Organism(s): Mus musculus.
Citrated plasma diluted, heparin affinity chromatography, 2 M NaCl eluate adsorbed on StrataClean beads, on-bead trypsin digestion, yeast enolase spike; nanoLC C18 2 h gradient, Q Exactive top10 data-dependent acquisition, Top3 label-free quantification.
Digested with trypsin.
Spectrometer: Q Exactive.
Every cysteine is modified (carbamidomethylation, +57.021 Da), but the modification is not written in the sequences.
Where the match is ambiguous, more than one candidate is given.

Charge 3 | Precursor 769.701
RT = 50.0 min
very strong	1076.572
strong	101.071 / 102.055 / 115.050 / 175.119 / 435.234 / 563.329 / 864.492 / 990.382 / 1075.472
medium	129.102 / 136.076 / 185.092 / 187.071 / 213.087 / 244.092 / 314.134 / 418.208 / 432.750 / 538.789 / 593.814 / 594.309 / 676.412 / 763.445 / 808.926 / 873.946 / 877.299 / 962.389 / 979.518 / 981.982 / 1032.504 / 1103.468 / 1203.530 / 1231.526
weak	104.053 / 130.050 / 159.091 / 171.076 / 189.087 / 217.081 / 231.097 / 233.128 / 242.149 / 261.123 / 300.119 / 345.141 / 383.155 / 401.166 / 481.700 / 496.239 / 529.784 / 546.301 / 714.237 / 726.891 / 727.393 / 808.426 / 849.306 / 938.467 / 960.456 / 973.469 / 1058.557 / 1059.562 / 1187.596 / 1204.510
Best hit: GGETSEMYLIQPDTSIKPYR, carrying a sodium ion in place of a proton (+21.982 Da) at an undetermined site 0.90
Protein: Fibrinogen beta chain (Fgb, Q8K0E8)
Protein's organism: Mus musculus
Precursor neutral mass: 2306.081 Da
Peak identities:
  175.119 y1
  435.234 y3
  563.329 y4
  676.412 y5
  763.445 y6
  864.492 y7
  432.750 y7²⁺
  979.518 y8
  1076.572 y9
  538.789 y9²⁺
  938.467 y15²⁺
  981.982 y16²⁺
  1032.504 y17²⁺
  115.050 b2
  244.092 b3
  345.141 b4
  714.237 b7
  877.299 b8
  990.382 b9
  1103.468 b10
  1231.526 b11
  418.208 y3-NH3
  546.301 y4-NH3
  1058.557 y9-H2O
  529.784 y9-H2O²⁺
  1187.596 y10-NH3
  593.814 y10-H2O²⁺
  594.309 y10-NH3²⁺
  973.469 y16-NH3²⁺
  849.306 a8
  962.389 a9
  1075.472 a10
  1203.530 a11
  171.076 internal TS-H2O
  185.092 internal PD-CO
  187.071 internal GE
  189.087 internal TS
  213.087 internal PD
  217.081 internal DT
  231.097 internal ET
  233.128 internal PY-CO
  242.149 internal IQ
  261.123 internal PY
  314.134 internal PDT
  401.166 internal PDTS
  101.071 imm Q
  102.055 imm E
  104.053 imm M
  136.076 imm Y